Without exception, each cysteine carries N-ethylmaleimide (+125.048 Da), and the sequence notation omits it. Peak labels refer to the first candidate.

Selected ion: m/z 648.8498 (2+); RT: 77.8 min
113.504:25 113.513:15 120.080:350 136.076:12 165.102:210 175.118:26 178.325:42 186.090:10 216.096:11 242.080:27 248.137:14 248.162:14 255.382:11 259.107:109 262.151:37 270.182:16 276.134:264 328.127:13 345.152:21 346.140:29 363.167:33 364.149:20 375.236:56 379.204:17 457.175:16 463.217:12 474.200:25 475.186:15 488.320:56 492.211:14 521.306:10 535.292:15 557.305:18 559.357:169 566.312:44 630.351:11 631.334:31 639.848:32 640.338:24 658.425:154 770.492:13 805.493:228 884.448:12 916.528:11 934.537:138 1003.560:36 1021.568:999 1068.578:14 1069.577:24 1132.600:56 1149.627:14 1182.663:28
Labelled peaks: 175.118 y1 | 262.151 y2 | 375.236 y3 | 488.320 y4 | 559.357 y5 | 658.425 y6 | 805.493 y7 | 934.537 y8 | 1021.568 y9 | 1149.627 y10 | 276.134 b2 | 363.167 b3 | 492.211 b4 | 916.528 y8-18 | 1003.560 y9-18 | 1132.600 y10-17 | 566.312 y10-18^2 | 259.107 b2-17 | 345.152 b3-18 | 346.140 b3-17 | 474.200 b4-18 | 475.186 b4-17 | 248.137 a2 | 639.848 p-18^2 | 640.338 p-17^2 | 216.096 internal QS | 364.149 internal SEF | 463.217 internal SEFV | 120.080 imm. F
Best candidate: FQSEFVALLSR
Assignment confidence: 0.99
Chemical formula: C60H93N15O17
Calculated monoisotopic mass: 1295.6874 Da
Intensity explained: 83%
Bonds covered: 10 of 10
Neutral mass: 1295.685 Da
Stretches of unproven order: none

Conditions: Organisms in this study: Yarrowia lipolytica and Rhodotorula toruloides. Conditions of this sample: strain: IFO0880; material: cells; method: label-free data-dependent acquisition, Orbitrap Fusion Lumos. Enzymatic digestion was performed using trypsin. These are HCD spectra.